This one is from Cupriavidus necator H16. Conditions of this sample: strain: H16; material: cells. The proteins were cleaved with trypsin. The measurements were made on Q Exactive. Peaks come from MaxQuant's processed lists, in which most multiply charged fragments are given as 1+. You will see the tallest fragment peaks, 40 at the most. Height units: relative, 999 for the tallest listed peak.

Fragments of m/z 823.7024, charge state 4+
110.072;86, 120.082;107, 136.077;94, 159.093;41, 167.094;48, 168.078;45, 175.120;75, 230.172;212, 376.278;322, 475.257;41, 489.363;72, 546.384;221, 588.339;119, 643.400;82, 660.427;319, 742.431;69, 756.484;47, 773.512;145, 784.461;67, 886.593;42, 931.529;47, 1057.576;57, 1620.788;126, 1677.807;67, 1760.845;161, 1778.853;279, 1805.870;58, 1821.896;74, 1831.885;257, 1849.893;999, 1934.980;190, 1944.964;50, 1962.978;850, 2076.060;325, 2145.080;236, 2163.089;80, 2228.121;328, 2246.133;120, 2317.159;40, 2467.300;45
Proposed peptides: {"(+229.16)-MNIPVFH(+57.02)DDQHGTAIISTAALLNGLK(+229.16)": "40%", "(+229.16)-MNIPVFHDDQH(+57.02)GTAIISTAALLNGLK(+229.16)": "35%"}
The peaks do not settle the modification site.
Matched peaks for the first candidate: 110.072 = immonium H | 120.082 = immonium F | 230.172 = intact tag | 376.278 = y1 | 475.257 = b2 | 489.363 = y2 | 546.384 = y3 | 588.339 = b3 | 643.400 = y4-17 | 660.427 = y4 | 756.484 = y5-17 | 773.512 = y5 | 784.461 = b5 | 886.593 = y6 | 931.529 = b6 | 1620.788 = b11 | 1677.807 = b12 | 1760.845 = b13-18 | 1778.853 = b13 | 1821.896 = a14 | 1831.885 = b14-18 | 1849.893 = b14 | 1934.980 = a15 | 1944.964 = b15-18 | 1962.978 = b15 | 2076.060 = b16 | 2145.080 = b17-18 | 2163.089 = b17 | 2246.133 = b18-18 | 2317.159 = b19-18